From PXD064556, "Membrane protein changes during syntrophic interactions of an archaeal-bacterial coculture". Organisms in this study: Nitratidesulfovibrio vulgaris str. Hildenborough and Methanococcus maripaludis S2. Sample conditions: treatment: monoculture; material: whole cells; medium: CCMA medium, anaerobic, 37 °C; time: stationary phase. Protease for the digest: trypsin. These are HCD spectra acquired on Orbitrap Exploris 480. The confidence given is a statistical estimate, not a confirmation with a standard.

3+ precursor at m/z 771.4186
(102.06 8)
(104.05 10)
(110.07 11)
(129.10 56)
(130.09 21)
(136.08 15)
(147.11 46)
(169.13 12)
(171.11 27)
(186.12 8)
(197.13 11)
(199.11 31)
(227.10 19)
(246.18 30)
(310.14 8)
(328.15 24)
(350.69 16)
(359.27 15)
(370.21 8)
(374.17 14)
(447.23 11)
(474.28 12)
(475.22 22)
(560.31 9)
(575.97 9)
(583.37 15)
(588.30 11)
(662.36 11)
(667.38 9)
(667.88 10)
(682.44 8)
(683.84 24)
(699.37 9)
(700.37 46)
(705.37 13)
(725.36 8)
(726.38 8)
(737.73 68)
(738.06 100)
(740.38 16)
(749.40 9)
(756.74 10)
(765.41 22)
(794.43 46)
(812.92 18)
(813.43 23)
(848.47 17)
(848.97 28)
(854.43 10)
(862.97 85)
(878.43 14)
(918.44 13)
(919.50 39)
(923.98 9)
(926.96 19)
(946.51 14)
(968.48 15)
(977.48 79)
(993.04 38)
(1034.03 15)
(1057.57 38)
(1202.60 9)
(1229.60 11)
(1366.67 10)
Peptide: TPEFIHGLRVTDEETLDIVK
Confidence: 0.90
Modifications: none; Calculated monoisotopic mass: 2311.2060 Da; Mass error: +12.1 ppm; Bond coverage: 10 of 19; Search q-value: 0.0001; Source protein: Acetylglutamate kinase (argB, Q6M154); Position in protein: 77-96; Taxon: Methanococcus maripaludis; Observed mass: 2311.234 Da; Residues the ladder does not order: G7-D12, E13-D17
Interpreted peaks:
102.06 → imm. E
110.07 → imm. H
129.10 → y1-H2O
130.09 → y1-NH3
147.11 → y1
171.11 → a2
199.11 → b2
227.10 → PE internal
246.18 → y2
310.14 → b3-H2O
328.15 → b3
359.27 → y3
374.17 → PEF internal
447.23 → a4
475.22 → b4
560.31 → a5
588.30 → b5
662.36 → y17³⁺
705.37 → y18³⁺
725.36 → b6
737.73 → y19³⁺
738.06 → y19³⁺ isotope
765.41 → parent-H2O³⁺
794.43 → y14²⁺
854.43 → b15-H2O²⁺
862.97 → y15²⁺
919.50 → y16²⁺
946.51 → y8
968.48 → b17-H2O²⁺
977.48 → b17²⁺
993.04 → y17²⁺
1034.03 → b18²⁺
1057.57 → y18²⁺